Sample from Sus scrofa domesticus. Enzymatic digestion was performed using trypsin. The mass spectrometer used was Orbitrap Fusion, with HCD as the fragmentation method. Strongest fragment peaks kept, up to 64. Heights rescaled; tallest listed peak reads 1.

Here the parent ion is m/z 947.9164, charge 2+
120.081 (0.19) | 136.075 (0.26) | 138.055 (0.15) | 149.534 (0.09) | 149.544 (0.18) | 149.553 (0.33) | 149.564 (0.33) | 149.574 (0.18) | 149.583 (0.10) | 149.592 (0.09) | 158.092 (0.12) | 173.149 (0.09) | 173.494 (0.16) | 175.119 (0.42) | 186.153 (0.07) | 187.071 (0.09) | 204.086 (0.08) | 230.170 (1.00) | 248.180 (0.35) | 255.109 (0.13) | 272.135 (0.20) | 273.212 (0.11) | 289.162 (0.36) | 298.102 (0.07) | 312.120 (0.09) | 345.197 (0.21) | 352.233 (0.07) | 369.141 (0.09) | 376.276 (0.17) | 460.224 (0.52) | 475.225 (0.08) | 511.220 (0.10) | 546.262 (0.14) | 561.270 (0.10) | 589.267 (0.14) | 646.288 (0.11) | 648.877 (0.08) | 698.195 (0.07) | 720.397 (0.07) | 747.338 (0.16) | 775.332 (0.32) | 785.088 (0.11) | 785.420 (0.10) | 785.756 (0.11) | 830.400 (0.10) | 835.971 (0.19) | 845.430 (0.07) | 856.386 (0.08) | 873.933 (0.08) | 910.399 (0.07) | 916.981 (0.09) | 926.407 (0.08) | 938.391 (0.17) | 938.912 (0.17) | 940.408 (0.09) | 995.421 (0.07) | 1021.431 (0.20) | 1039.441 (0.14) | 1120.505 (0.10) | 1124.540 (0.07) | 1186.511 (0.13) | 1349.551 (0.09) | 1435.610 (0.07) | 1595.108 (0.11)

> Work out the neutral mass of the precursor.
Neutral mass = 2 × (m/z − 1.00728) = 1893.818 Da.

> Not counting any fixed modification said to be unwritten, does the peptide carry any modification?
Yes, list a TMT 6/10/11-plex tag on the N-terminus.

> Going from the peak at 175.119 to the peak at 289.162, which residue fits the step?
The gap is 114.043, which matches asparagine (N), residue mass 114.043.

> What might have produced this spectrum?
{"[TMT6plex]-DDEGEYTFYAGENR": "confident"}

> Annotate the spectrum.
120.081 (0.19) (immonium F) | 136.075 (0.26) (immonium Y) | 138.055 (0.15) (unknown) | 149.534 (0.09) (unknown) | 149.544 (0.18) (unknown) | 149.553 (0.33) (unknown) | 149.564 (0.33) (unknown) | 149.574 (0.18) (unknown) | 149.583 (0.10) (unknown) | 149.592 (0.09) (unknown) | 158.092 (0.12) (y1-NH3+) | 173.149 (0.09) (unknown) | 173.494 (0.16) (unknown) | 175.119 (0.42) (y1+) | 186.153 (0.07) (unknown) | 187.071 (0.09) (EG internal) | 204.086 (0.08) (unknown) | 230.170 (1.00) (intact tag) | 248.180 (0.35) (unknown) | 255.109 (0.13) (unknown) | 272.135 (0.20) (y2-NH3+) | 273.212 (0.11) (unknown) | 289.162 (0.36) (y2+) | 298.102 (0.07) (unknown) | 312.120 (0.09) (unknown) | 345.197 (0.21) (b1+) | 352.233 (0.07) (unknown) | 369.141 (0.09) (unknown) | 376.276 (0.17) (unknown) | 460.224 (0.52) (b2+) | 475.225 (0.08) (y4+) | 511.220 (0.10) (unknown) | 546.262 (0.14) (y5+) | 561.270 (0.10) (a3+) | 589.267 (0.14) (b3+) | 646.288 (0.11) (b4+) | 648.877 (0.08) (unknown) | 698.195 (0.07) (unknown) | 720.397 (0.07) (unknown) | 747.338 (0.16) (a5+) | 775.332 (0.32) (b5+) | 785.088 (0.11) (unknown) | 785.420 (0.10) (unknown) | 785.756 (0.11) (unknown) | 830.400 (0.10) (unknown) | 835.971 (0.19) (unknown) | 845.430 (0.07) (unknown) | 856.386 (0.08) (y7+) | 873.933 (0.08) (unknown) | 910.399 (0.07) (a6+) | 916.981 (0.09) (unknown) | 926.407 (0.08) (unknown) | 938.391 (0.17) (b6+) | 938.912 (0.17) (parent-H2O++) | 940.408 (0.09) (y8-NH3+) | 995.421 (0.07) (unknown) | 1021.431 (0.20) (b7-H2O+) | 1039.441 (0.14) (b7+) | 1120.505 (0.10) (y9+) | 1124.540 (0.07) (unknown) | 1186.511 (0.13) (b8+) | 1349.551 (0.09) (unknown) | 1435.610 (0.07) (y12+) | 1595.108 (0.11) (unknown)

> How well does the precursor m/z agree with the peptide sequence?
We calculate m/z 947.9183, so the error is -2.0 ppm.

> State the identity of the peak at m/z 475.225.
For m/z 475.225, the assignment is y4+: the last 4 residues (GENR), charge 1+.